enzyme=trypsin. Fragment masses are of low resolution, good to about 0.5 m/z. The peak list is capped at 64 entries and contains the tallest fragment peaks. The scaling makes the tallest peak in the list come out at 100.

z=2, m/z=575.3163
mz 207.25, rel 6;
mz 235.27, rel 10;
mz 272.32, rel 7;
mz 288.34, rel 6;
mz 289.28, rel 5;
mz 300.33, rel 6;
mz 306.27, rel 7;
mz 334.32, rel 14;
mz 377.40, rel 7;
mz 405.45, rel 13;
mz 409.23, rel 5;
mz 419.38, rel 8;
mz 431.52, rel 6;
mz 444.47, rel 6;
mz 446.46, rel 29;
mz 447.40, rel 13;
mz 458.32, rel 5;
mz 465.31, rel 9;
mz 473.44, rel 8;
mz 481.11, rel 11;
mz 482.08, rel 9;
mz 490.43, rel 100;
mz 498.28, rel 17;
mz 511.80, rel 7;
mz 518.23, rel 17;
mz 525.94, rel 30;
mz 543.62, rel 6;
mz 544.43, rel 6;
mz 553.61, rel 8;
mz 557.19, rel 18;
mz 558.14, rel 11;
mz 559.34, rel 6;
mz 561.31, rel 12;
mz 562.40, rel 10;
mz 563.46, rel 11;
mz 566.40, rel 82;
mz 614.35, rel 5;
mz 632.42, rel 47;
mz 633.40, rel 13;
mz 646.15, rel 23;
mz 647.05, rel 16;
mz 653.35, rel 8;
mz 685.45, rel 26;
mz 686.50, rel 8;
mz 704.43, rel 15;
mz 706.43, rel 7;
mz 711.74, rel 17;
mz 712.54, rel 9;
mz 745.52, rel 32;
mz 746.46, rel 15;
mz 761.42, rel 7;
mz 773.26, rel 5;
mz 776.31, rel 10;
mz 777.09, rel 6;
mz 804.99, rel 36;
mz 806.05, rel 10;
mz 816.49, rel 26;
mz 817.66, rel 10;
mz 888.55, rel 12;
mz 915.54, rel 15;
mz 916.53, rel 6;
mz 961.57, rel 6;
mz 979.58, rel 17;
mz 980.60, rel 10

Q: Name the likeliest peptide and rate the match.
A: VAYALADGNKK, probability 0.99

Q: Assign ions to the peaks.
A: a_3+ (306.27), b_3+ (334.32), a_4+ (377.40), y_4+ (446.46), y_9++ (490.43), b_5+ (518.23), y_10++ (525.94), y_5+ (561.31), parent-H2O++ (566.40), y_6-H2O+ (614.35), y_6+ (632.42), y_6+ isotope (633.40), b_7+ (704.43), y_7+ (745.52), y_7+ isotope (746.46), b_8+ (761.42), y_8+ (816.49), y_8+ isotope (817.66), y_9-H2O+ (961.57), y_9+ (979.58), y_9+ isotope (980.60)

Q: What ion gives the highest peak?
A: mz=490.43; ion=y_9++; description=the last 9 residues (YALADGNKK), charge 2+

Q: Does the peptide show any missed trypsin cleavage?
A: The chain stayed uncut after K10, which makes 1.

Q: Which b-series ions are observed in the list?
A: b3, b5, b7 and b8.

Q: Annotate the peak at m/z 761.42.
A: m/z 761.42 is assigned as b_8+, that is, the first 8 residues (VAYALADG), charge 1+.